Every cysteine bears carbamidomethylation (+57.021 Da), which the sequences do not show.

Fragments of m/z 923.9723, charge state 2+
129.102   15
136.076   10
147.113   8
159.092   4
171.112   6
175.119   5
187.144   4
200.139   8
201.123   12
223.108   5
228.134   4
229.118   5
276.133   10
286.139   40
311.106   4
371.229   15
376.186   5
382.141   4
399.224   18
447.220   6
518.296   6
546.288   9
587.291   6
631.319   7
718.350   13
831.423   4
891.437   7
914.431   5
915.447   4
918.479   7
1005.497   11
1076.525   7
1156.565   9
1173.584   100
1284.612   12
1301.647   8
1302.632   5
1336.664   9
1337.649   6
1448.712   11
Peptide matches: {"AVDIFQPASSLSGGNQQK": "near certain"}
Modifications: none | Calculated mass: 1845.9221 Da | Error: +4.3 ppm | Share of listed intensity explained: 78% | Backbone bonds with an ion: 11 of 17 | Measured neutral mass: 1845.930 Da
Peaks accounted for:
- y1-H2O, 129.10
- y1, 147.11
- b2, 171.11
- internal-SL, 201.12
- internal-DI, 229.12
- internal-FQ, 276.13
- b3, 286.14
- a4, 371.23
- internal-DIF, 376.19
- b4, 399.22
- a5, 518.30
- b5, 546.29
- y12²⁺, 587.29
- y6, 631.32
- y7, 718.35
- y8, 831.42
- parent-NH3²⁺, 915.45
- y10, 1005.50
- y11, 1076.53
- y12-NH3, 1156.57
- y12, 1173.58
- y13-NH3, 1284.61
- y13, 1301.65
- y14, 1448.71

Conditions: Cleaved with trypsin.